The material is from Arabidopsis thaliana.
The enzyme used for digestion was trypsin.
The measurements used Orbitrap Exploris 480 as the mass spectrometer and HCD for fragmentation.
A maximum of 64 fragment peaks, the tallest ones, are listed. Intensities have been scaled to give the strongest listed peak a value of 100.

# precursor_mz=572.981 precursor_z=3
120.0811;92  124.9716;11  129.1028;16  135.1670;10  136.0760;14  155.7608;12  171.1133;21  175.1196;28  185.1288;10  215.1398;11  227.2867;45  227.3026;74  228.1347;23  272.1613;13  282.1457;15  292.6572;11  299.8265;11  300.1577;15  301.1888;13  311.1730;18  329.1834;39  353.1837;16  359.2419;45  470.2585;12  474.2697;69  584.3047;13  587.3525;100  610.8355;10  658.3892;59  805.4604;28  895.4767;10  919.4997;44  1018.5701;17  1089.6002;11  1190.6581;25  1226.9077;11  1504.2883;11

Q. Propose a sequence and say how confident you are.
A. GGLTPTTAVNFALDIAR
Chance of being right: 99%

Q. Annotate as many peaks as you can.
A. 587.3525 y5, 120.0811 imm(F), 474.2697 y4, 658.3892 y6, 359.2419 y3, 919.4997 y8, 329.1834 b4, 175.1196 y1, 805.4604 y7, 1190.6581 y11, 228.1347 b3, 171.1133 internal GL, 311.1730 b4-H2O, 1018.5701 y9, 300.1577 internal TPT, 282.1457 internal TPT-H2O, 272.1613 internal GLT, 301.1888 a4, 584.3047 internal PTTAVN, 215.1398 internal LT, 1089.6002 y10, 185.1288 internal AL

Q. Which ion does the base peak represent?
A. That peak, m/z 587.3525, is y5: the last 5 residues (LDIAR), charge 1+.

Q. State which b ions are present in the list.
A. b3 and b4.